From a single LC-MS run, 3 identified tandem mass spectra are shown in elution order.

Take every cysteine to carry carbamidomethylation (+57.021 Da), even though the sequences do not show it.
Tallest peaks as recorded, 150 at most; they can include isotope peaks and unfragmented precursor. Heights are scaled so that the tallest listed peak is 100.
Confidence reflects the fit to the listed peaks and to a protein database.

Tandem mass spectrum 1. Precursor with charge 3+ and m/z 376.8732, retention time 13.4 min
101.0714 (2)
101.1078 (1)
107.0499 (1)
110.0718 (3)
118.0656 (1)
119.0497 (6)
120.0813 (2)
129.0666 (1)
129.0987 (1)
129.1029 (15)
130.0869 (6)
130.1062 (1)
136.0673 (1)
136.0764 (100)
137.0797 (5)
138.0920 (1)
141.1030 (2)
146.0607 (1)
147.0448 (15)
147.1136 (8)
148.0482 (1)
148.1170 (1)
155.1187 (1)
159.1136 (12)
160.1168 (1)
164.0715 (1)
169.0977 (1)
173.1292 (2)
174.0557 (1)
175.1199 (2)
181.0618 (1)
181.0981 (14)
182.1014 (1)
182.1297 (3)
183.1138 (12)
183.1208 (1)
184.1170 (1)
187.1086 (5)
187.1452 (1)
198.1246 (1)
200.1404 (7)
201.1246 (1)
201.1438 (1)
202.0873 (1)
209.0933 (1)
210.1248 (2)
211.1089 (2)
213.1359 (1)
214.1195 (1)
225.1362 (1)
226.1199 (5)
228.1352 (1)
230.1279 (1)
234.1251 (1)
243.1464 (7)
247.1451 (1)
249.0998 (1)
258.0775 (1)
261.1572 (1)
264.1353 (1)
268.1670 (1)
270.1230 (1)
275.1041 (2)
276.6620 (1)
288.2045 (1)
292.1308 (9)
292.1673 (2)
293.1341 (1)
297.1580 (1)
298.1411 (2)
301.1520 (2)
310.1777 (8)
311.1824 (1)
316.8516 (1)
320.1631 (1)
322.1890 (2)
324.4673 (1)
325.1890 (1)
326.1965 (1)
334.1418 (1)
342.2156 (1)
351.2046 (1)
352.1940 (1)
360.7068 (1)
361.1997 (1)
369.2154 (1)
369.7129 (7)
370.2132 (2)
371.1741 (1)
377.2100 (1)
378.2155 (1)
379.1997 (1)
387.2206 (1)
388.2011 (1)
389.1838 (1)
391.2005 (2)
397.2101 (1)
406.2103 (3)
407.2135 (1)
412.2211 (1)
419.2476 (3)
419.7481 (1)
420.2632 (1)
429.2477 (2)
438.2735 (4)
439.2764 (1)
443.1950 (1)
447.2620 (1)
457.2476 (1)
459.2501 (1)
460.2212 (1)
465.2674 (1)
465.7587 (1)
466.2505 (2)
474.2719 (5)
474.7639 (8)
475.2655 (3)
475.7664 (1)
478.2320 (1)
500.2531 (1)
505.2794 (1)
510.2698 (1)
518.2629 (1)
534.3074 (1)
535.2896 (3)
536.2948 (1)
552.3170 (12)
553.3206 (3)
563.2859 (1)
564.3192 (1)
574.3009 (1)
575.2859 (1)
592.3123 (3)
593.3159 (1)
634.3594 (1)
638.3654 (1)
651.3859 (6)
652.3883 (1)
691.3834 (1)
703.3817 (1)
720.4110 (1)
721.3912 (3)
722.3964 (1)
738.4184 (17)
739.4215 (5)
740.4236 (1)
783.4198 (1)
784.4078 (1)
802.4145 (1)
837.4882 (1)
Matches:
- YQVSVNKYK | 0.99
Modified residues: none; Error: +0.2 ppm; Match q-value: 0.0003
Peak identities: imm Q = 101.0714 | imm K = 101.1078 | y1-H2O = 129.1029 | y1-NH3 = 130.0869 | y1-H2O iso1 = 130.1062 | imm Y = 136.0764 | imm Y iso1 = 137.0797 | y1 = 147.1136 | y1 iso1 = 148.1170 | internal VS-CO = 159.1136 | internal VS-CO iso1 = 160.1168 | internal VS-H2O = 169.0977 | internal VS = 187.1086 | internal QV-CO = 200.1404 | internal QV-CO iso1 = 201.1438 | internal VN = 214.1195 | internal QV = 228.1352 | internal NK = 243.1464 | a2 = 264.1353 | b2-NH3 = 275.1041 | y4(2+) = 276.6620 | b2 = 292.1308 | y2-H2O = 292.1673 | b2 iso1 = 293.1341 | internal SVN = 301.1520 | y2 = 310.1777 | y2 iso1 = 311.1824 | y5(2+) = 326.1965 | internal VNK = 342.2156 | y6-H2O(2+) = 360.7068 | y6-NH3(2+) = 361.1997 | y6(2+) = 369.7129 | y6(2+) iso1 = 370.2132 | b3 = 391.2005 | internal NKY = 406.2103 | internal NKY iso1 = 407.2135 | y7(2+) = 419.2476 | y7(2+) iso1 = 419.7481 | y3-H2O = 420.2632 | internal SVNK = 429.2477 | y3 = 438.2735 | y3 iso1 = 439.2764 | b4-H2O = 460.2212 | y8-H2O(2+) = 474.2719 | y8-NH3(2+) = 474.7639 | y8-NH3(2+) iso1 = 475.2655 | y8-NH3(2+) iso2 = 475.7664 | b4 = 478.2320 | internal VNKY = 505.2794 | y4-H2O = 534.3074 | y4-NH3 = 535.2896 | y4-NH3 iso1 = 536.2948 | y4 = 552.3170 | y4 iso1 = 553.3206 | y5-NH3 = 634.3594 | y5 = 651.3859 | y5 iso1 = 652.3883 | y6-H2O = 720.4110 | y6-NH3 = 721.3912 | y6-NH3 iso1 = 722.3964 | y6 = 738.4184 | y6 iso1 = 739.4215 | y6 iso2 = 740.4236 | b7-NH3 = 802.4145 | y7 = 837.4882

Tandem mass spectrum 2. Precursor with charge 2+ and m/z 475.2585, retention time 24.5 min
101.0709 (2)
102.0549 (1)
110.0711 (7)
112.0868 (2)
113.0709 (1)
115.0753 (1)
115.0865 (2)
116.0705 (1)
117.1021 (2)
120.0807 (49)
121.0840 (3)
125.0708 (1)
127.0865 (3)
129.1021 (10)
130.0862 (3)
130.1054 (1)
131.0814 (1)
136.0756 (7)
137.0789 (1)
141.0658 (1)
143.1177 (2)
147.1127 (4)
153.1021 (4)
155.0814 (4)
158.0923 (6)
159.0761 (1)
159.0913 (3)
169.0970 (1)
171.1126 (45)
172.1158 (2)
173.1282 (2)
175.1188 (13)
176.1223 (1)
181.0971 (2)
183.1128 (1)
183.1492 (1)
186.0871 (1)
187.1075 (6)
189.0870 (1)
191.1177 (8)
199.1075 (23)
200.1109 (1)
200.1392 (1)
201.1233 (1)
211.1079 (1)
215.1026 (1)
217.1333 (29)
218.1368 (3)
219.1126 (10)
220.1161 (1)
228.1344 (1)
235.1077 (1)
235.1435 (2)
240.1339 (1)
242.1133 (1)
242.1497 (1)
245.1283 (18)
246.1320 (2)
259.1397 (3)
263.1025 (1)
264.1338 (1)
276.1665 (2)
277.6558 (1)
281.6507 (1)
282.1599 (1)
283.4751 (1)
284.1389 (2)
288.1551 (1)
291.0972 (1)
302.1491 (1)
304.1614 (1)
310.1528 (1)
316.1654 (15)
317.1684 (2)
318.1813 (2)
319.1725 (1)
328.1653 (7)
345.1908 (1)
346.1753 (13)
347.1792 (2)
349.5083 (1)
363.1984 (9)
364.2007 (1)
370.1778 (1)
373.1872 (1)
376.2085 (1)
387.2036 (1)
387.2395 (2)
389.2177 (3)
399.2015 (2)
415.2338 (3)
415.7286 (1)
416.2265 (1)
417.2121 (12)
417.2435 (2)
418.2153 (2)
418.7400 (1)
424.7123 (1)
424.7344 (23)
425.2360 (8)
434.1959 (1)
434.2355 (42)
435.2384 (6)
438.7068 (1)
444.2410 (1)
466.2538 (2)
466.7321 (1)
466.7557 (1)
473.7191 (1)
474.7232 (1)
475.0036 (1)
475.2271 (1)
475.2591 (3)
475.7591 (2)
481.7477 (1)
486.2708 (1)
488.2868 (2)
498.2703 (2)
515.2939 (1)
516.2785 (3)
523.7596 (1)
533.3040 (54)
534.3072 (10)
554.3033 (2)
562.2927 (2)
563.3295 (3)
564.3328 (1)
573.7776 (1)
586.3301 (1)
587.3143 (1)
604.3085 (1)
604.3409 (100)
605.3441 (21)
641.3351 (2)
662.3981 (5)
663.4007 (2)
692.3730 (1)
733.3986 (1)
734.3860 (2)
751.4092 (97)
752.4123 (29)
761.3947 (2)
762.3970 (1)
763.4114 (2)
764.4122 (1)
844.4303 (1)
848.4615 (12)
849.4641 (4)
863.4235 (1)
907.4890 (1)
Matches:
- TPFAVASTR | 0.99
Modified residues: none; Error: -0.5 ppm; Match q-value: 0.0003
Peak identities: imm R-NH3 = 112.0868 | imm F = 120.0807 | imm F iso1 = 121.0840 | internal AS-CO = 131.0814 | internal AS-H2O = 141.0658 | y1-NH3 = 158.0923 | internal AS = 159.0761 | a2 = 171.1126 | a2 iso1 = 172.1158 | y1 = 175.1188 | y1 iso1 = 176.1223 | b2-H2O = 181.0971 | internal ST = 189.0870 | internal FA-CO = 191.1177 | b2 = 199.1075 | b2 iso1 = 200.1109 | internal PF-CO = 217.1333 | internal PF-CO iso1 = 218.1368 | internal FA = 219.1126 | internal FA iso1 = 220.1161 | internal AVA = 242.1497 | internal PF = 245.1283 | internal PF iso1 = 246.1320 | y2-NH3 = 259.1397 | y2 = 276.1665 | internal PFA = 316.1654 | internal PFA iso1 = 317.1684 | a3 = 318.1813 | b3-H2O = 328.1653 | y3-H2O = 345.1908 | b3 = 346.1753 | b3 iso1 = 347.1792 | y3 = 363.1984 | y3 iso1 = 364.2007 | y7(2+) = 376.2085 | a4 = 389.2177 | b4-H2O = 399.2015 | internal PFAV = 415.2338 | y8-H2O(2+) = 415.7286 | y4-H2O = 416.2265 | b4 = 417.2121 | b4 iso1 = 418.2153 | y8(2+) = 424.7344 | y8(2+) iso1 = 425.2360 | y4 = 434.2355 | y4 iso1 = 435.2384 | precursor-H2O(2+) = 466.2538 | precursor-H2O(2+) iso1 = 466.7557 | precursor(2+) = 475.2591 | precursor(2+) iso1 = 475.7591 | internal PFAVA = 486.2708 | a5 = 488.2868 | b5-H2O = 498.2703 | y5-H2O = 515.2939 | b5 = 516.2785 | y5 = 533.3040 | y5 iso1 = 534.3072 | y6-H2O = 586.3301 | b6 = 587.3143 | y6 = 604.3409 | y6 iso1 = 605.3441 | y7-H2O = 733.3986 | y7-NH3 = 734.3860 | y7 = 751.4092 | y7 iso1 = 752.4123 | y8 = 848.4615 | y8 iso1 = 849.4641

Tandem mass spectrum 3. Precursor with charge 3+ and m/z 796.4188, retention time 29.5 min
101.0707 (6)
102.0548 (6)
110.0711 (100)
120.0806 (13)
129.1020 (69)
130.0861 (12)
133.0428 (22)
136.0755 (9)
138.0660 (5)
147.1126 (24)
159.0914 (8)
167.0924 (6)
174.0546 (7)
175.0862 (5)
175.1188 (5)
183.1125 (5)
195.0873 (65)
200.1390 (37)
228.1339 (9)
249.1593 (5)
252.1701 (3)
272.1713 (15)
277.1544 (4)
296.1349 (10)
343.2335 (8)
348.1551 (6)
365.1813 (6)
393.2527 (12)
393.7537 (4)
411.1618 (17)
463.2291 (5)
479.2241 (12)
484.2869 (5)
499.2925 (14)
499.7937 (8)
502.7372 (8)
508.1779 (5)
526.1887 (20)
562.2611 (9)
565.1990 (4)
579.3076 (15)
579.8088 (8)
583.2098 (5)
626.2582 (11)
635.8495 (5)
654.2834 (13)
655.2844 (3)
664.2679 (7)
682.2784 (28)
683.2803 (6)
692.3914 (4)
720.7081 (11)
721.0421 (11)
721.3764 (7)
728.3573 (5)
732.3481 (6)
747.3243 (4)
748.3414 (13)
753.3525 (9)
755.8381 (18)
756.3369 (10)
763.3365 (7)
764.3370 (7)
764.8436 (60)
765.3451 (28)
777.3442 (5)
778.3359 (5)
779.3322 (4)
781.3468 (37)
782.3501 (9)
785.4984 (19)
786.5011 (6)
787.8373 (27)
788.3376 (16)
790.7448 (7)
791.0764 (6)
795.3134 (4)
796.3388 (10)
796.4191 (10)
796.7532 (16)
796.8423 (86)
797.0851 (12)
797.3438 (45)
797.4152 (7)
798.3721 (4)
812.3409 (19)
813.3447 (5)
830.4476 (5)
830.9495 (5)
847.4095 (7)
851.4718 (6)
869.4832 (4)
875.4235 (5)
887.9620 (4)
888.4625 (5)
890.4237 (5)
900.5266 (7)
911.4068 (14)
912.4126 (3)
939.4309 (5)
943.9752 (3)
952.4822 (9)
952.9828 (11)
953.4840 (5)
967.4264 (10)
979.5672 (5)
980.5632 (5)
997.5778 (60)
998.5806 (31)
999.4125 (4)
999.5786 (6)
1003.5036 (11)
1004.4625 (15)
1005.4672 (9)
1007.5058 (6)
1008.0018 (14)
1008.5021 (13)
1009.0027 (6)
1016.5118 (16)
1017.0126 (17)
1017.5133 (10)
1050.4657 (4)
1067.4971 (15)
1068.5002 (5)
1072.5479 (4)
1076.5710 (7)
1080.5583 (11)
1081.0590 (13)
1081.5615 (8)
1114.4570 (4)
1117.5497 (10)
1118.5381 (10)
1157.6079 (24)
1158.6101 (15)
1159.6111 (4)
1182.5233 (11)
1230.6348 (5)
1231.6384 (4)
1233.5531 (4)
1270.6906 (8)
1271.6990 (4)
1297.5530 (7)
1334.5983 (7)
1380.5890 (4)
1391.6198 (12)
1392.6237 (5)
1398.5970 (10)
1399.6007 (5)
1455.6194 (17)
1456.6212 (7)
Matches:
- NLKQEDFELLCPDGTRKPVK | 0.99
Modified residues: only the fixed ones; Error: +1.3 ppm; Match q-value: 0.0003
Peak identities: imm Q = 101.0707 | imm E = 102.0548 | imm F = 120.0806 | y1-H2O = 129.1020 | y1-NH3 = 130.0861 | imm C(cam) = 133.0428 | y1 = 147.1126 | a2 = 200.1390 | b2 = 228.1339 | y3 = 343.2335 | y7(2+) = 393.2527 | y7(2+) iso1 = 393.7537 | b4 = 484.2869 | y9(2+) = 499.2925 | y9(2+) iso1 = 499.7937 | b8(2+) = 502.7372 | y10(2+) = 579.3076 | y10(2+) iso1 = 579.8088 | y11(2+) = 635.8495 | y12(2+) = 692.3914 | y18(3+) = 720.7081 | y18(3+) iso1 = 721.0421 | y18(3+) iso2 = 721.3764 | b6 = 728.3573 | y7 = 785.4984 | y7 iso1 = 786.5011 | precursor-NH3(3+) = 790.7448 | precursor-NH3(3+) iso1 = 791.0764 | precursor(3+) = 796.4191 | precursor(3+) iso1 = 796.7532 | precursor(3+) iso2 = 797.0851 | precursor(3+) iso3 = 797.4152 | y14(2+) = 830.4476 | y14(2+) iso1 = 830.9495 | b7 = 875.4235 | y15(2+) = 887.9620 | y15(2+) iso1 = 888.4625 | y8 = 900.5266 | y16-NH3(2+) = 943.9752 | y16(2+) = 952.4822 | y16(2+) iso1 = 952.9828 | y16(2+) iso2 = 953.4840 | y9-H2O = 979.5672 | y9-H2O iso1 = 980.5632 | y9 = 997.5778 | y9 iso1 = 998.5806 | y9 iso2 = 999.5786 | b8 = 1004.4625 | b8 iso1 = 1005.4672 | y17-H2O(2+) = 1007.5058 | y17-NH3(2+) = 1008.0018 | y17-NH3(2+) iso1 = 1008.5021 | y17-NH3(2+) iso2 = 1009.0027 | y17(2+) = 1016.5118 | y17(2+) iso1 = 1017.0126 | y17(2+) iso2 = 1017.5133 | y18(2+) = 1080.5583 | y18(2+) iso1 = 1081.0590 | y18(2+) iso2 = 1081.5615 | b9 = 1117.5497 | y10 = 1157.6079 | y10 iso1 = 1158.6101 | y10 iso2 = 1159.6111 | b10 = 1230.6348 | b10 iso1 = 1231.6384 | y11 = 1270.6906 | y11 iso1 = 1271.6990

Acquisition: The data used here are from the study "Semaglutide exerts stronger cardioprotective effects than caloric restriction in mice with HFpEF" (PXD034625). Species of origin: Mus musculus. Conditions of this sample: material: blood plasma. Protease: trypsin. The spectra were recorded with HCD fragmentation.